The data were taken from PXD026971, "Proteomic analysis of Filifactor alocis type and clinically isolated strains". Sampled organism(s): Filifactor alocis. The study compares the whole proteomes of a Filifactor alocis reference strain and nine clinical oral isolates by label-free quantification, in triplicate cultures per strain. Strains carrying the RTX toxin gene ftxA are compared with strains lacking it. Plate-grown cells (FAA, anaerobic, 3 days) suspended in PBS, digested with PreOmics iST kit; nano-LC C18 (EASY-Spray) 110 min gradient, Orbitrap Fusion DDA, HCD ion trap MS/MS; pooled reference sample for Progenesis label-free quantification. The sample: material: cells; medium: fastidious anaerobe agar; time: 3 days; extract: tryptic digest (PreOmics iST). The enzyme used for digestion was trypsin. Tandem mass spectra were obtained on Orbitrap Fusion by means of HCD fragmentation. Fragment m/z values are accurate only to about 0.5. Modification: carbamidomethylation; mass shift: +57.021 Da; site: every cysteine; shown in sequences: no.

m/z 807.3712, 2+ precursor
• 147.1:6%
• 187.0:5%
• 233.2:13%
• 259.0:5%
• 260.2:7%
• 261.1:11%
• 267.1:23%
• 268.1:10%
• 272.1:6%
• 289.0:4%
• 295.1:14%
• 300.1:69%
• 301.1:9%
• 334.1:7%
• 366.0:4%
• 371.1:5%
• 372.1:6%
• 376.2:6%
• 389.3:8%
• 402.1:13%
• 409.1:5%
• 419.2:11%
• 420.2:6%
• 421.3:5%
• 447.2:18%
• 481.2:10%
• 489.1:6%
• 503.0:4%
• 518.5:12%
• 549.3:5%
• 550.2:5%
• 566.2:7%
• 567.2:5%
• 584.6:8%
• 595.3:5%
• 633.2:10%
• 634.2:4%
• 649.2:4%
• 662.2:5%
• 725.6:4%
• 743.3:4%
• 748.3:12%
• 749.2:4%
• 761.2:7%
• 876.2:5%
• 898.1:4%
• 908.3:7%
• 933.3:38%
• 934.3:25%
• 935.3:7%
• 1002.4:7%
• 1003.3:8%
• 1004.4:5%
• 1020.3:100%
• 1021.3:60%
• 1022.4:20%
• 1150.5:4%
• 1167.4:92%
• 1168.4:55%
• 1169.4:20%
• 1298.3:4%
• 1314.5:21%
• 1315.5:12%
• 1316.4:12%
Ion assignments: 147.1: y1, 260.2: y2, 633.2: y5, 748.3: y6, 876.2: y7, 933.3: y8, 1020.3: y9, 1167.4: y10, 584.6: y10^2, 1314.5: y11, 187.0: b2, 300.1: b3, 447.2: b4, 371.1: y3-H2O, 372.1: y3-NH3, 1002.4: y9-H2O, 1003.3: y9-NH3, 1150.5: y10-NH3, 272.1: a3, 419.2: a4, 566.2: a5, 634.2: y5+i, 749.2: y6+i, 934.3: y8+i, 1004.4: y9-NH3+i, 1021.3: y9+i, 1168.4: y10+i, 1315.5: y11+i
Candidate: ADIFFSGQDDEEIK
Conf.: 0.99
Next best: none close
Elemental formula: C71H104N16O27; Precursor mass error: +1.3 ppm; Explained intensity: 68%; Cleavages seen: 10 of 13; Organism: Filifactor alocis; Observed mass: 1612.728 Da; Order not fixed by the main ion series: A1-D2, D10-E12